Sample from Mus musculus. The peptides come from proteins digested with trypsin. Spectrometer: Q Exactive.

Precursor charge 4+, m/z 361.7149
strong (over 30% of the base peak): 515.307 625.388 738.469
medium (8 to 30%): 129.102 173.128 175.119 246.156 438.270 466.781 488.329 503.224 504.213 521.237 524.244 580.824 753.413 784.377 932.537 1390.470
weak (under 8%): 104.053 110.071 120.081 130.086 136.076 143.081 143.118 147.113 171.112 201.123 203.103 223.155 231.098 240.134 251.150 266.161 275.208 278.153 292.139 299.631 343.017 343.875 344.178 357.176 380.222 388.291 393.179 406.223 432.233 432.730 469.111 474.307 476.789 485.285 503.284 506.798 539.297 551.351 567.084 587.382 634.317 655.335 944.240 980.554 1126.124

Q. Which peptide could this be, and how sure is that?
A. IGIMPGHIHKKGR 99%

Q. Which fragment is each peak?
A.
| m/z | ion |
|---|---|
| 104.053 | Imm-M |
| 110.071 | Imm-H |
| 143.118 | a2 |
| 171.112 | b2 |
| 175.119 | y1 |
| 223.155 | int. HI-CO |
| 251.150 | int. HI |
| 266.161 | int. HK |
| 292.139 | int. PGH |
| 343.875 | y9^3+ |
| 438.270 | y7^2+ |
| 466.781 | y8^2+ |
| 488.329 | y4 |
| 506.798 | y9-NH3^2+ |
| 515.307 | y9^2+ |
| 580.824 | y10^2+ |
| 625.388 | y5 |
| 738.469 | y6 |
| 932.537 | y8 |

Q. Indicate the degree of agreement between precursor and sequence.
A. The calculated value is m/z 361.7146, and the resulting error is +0.9 ppm.